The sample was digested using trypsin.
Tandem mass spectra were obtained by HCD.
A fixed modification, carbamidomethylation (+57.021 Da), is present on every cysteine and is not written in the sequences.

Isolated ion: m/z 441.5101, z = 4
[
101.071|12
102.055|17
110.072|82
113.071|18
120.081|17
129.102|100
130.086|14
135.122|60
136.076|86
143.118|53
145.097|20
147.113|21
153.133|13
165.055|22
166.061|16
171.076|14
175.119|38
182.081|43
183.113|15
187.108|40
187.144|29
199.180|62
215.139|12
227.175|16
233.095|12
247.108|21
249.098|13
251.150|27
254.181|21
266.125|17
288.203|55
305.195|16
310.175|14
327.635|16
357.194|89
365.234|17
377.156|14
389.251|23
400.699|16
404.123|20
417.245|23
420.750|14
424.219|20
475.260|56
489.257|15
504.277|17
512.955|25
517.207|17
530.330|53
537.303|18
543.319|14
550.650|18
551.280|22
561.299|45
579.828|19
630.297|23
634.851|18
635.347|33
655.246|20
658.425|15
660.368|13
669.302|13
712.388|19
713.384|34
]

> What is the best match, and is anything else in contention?
ILIHQKGDEAKLEIR (very high, 99%)

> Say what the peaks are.
101.071	Q immonium
102.055	E immonium
110.072	H immonium
175.119	y1
199.180	a2
227.175	b2
288.203	y2
365.234	y6++
417.245	y3
420.750	y7-H2O++
475.260	y12+++
512.955	y13+++
530.330	y4
550.650	y14+++
579.828	y10++
634.851	y11-H2O++
635.347	y11-NH3++
658.425	y5
712.388	y12++

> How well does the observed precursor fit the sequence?
Using the theoretical m/z of 441.5098, one obtains an error of +0.7 ppm.